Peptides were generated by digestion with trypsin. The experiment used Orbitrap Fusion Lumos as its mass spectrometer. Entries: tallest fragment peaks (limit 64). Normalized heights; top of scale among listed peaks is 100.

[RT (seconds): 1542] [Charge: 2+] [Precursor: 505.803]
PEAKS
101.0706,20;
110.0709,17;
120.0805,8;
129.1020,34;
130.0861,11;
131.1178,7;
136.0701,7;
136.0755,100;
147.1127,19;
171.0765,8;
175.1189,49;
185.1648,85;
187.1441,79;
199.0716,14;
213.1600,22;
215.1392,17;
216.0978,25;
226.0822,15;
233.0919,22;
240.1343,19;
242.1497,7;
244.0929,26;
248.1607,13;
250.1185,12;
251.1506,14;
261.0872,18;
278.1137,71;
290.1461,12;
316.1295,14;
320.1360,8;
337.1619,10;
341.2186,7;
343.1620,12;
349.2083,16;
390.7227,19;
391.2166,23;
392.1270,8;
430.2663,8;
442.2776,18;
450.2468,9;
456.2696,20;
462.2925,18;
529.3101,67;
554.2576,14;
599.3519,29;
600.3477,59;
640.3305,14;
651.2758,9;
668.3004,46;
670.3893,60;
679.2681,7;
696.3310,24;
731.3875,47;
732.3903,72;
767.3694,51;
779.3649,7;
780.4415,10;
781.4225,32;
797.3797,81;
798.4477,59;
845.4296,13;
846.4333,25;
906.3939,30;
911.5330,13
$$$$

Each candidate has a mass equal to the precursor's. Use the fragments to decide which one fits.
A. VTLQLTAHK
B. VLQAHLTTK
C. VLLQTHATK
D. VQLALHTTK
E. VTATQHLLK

It is B, VLQAHLTTK. Matches among the b and y ions: 4 for A, 11 for B, 6 for C, 8 for D and 3 for E.

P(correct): 99%
Peak labels:
101.0706 Q immonium
110.0709 H immonium
129.1020 y1-H2O
130.0861 y1-NH3
147.1127 y1
185.1648 a2
213.1600 b2
248.1607 y2
337.1619 internal-QAH
341.2186 b3
349.2083 y3
390.7227 y7-H2O²⁺
391.2166 y7-NH3²⁺
450.2468 internal-LQAH
456.2696 y8²⁺
462.2925 y4
599.3519 y5
670.3893 y6
780.4415 y7-H2O
781.4225 y7-NH3
798.4477 y7
911.5330 y8